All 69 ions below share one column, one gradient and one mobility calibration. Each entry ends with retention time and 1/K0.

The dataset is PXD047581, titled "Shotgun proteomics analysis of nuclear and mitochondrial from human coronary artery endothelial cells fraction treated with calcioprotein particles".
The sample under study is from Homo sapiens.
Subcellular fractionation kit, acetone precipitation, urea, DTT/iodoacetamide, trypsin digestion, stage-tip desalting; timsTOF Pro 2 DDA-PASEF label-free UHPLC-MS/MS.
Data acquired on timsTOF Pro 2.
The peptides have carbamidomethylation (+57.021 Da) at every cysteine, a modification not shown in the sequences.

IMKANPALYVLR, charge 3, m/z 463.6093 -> 1/K0 0.758, RT 27.2 min
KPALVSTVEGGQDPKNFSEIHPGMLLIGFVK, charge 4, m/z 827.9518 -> 1/K0 1.048, RT 43.8 min
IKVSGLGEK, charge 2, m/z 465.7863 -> 1/K0 0.824, RT 10.1 min
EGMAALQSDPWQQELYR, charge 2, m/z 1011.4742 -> 1/K0 1.166, RT 38.3 min
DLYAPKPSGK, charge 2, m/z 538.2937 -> 1/K0 0.888, RT 9.9 min
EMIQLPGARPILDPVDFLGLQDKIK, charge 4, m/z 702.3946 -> 1/K0 0.979, RT 50.6 min
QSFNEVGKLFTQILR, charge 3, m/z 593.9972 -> 1/K0 0.884, RT 45.5 min
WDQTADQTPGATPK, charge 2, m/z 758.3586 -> 1/K0 0.987, RT 12.7 min
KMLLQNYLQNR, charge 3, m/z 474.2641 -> 1/K0 0.769, RT 24.1 min
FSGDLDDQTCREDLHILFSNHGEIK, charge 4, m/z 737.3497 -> 1/K0 0.953, RT 33.1 min
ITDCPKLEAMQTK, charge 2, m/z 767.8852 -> 1/K0 1.035, RT 14.9 min
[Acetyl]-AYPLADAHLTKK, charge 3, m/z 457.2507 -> 1/K0 0.726, RT 19.3 min
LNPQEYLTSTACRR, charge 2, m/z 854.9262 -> 1/K0 1.125, RT 21.8 min
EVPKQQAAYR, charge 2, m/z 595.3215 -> 1/K0 0.893, RT 7.4 min
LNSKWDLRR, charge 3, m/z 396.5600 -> 1/K0 0.713, RT 10.5 min
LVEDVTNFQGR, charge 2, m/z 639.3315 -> 1/K0 0.922, RT 21.4 min
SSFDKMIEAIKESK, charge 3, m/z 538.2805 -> 1/K0 0.812, RT 28.6 min
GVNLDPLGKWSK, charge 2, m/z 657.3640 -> 1/K0 0.977, RT 28.2 min
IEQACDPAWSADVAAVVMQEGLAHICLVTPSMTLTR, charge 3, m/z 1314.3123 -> 1/K0 1.230, RT 53.2 min
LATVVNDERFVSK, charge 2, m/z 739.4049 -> 1/K0 1.034, RT 18.8 min
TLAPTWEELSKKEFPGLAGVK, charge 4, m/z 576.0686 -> 1/K0 0.836, RT 38.9 min
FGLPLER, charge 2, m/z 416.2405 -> 1/K0 0.783, RT 27.5 min
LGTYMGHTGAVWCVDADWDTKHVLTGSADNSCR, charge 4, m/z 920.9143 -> 1/K0 1.056, RT 35.2 min
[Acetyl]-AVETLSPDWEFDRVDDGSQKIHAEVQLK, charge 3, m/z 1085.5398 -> 1/K0 1.175, RT 40.7 min
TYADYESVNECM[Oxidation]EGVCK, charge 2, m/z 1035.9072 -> 1/K0 1.135, RT 18.1 min
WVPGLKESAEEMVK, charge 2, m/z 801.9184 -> 1/K0 1.063, RT 26.4 min
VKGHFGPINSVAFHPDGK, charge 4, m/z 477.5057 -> 1/K0 0.812, RT 17.8 min
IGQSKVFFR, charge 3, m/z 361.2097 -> 1/K0 0.690, RT 14.7 min
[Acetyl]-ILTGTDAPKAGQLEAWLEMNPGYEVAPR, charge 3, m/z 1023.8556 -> 1/K0 1.089, RT 52.2 min
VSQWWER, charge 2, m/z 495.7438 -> 1/K0 0.807, RT 20.1 min
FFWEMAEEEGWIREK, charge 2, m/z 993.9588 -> 1/K0 1.208, RT 44.0 min
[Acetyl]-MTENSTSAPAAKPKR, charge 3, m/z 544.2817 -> 1/K0 0.796, RT 8.6 min
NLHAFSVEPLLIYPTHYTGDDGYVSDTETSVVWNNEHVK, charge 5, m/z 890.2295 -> 1/K0 1.112, RT 44.3 min
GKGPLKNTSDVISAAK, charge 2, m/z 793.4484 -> 1/K0 1.093, RT 11.5 min
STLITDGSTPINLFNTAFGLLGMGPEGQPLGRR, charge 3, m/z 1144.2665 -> 1/K0 1.095, RT 53.4 min
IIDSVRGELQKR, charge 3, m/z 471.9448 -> 1/K0 0.786, RT 12.4 min
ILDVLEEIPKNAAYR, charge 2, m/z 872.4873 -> 1/K0 1.156, RT 38.1 min
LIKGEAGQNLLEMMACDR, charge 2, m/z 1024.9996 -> 1/K0 1.182, RT 35.8 min
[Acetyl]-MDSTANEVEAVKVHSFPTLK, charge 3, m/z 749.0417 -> 1/K0 0.982, RT 35.8 min
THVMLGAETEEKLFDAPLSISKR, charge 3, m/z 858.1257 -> 1/K0 1.077, RT 34.7 min
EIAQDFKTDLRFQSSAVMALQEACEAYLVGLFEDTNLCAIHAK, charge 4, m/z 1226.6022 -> 1/K0 1.261, RT 52.7 min
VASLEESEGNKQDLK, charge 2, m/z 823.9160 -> 1/K0 1.083, RT 10.3 min
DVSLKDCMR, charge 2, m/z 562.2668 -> 1/K0 0.880, RT 13.1 min
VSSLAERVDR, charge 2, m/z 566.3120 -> 1/K0 0.914, RT 9.3 min
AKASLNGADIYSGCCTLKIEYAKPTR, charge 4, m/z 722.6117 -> 1/K0 0.952, RT 26.0 min
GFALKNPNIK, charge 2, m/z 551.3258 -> 1/K0 0.901, RT 15.5 min
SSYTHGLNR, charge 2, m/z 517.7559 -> 1/K0 0.875, RT 7.5 min
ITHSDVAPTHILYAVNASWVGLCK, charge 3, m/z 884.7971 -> 1/K0 1.104, RT 41.8 min
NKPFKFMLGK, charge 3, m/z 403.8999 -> 1/K0 0.729, RT 17.2 min
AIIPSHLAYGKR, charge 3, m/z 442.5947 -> 1/K0 0.749, RT 14.8 min
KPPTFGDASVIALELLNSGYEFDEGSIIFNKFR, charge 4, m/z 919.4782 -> 1/K0 1.087, RT 52.9 min
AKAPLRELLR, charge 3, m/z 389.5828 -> 1/K0 0.729, RT 13.6 min
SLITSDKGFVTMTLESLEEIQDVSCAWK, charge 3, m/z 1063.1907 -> 1/K0 1.097, RT 53.0 min
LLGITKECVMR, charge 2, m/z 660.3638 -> 1/K0 0.979, RT 21.6 min
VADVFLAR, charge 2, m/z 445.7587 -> 1/K0 0.796, RT 23.2 min
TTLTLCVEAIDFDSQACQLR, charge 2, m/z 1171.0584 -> 1/K0 1.262, RT 45.0 min
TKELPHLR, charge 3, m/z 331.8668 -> 1/K0 0.705, RT 8.3 min
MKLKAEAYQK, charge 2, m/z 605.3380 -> 1/K0 0.967, RT 7.8 min
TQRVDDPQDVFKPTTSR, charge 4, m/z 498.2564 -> 1/K0 0.833, RT 16.3 min
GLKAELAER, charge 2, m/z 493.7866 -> 1/K0 0.853, RT 9.9 min
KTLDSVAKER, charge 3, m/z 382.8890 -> 1/K0 0.759, RT 7.2 min
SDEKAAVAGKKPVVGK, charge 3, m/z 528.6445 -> 1/K0 0.869, RT 7.4 min
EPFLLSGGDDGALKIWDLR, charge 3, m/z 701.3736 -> 1/K0 0.970, RT 48.3 min
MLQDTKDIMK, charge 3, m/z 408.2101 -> 1/K0 0.711, RT 14.5 min
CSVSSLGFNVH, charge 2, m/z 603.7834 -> 1/K0 0.918, RT 25.2 min
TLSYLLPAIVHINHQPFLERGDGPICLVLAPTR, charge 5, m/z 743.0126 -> 1/K0 1.017, RT 49.7 min
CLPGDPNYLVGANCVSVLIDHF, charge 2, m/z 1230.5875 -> 1/K0 1.288, RT 51.6 min
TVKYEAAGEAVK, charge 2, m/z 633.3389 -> 1/K0 0.966, RT 9.1 min
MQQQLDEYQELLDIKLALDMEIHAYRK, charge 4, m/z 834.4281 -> 1/K0 1.035, RT 47.8 min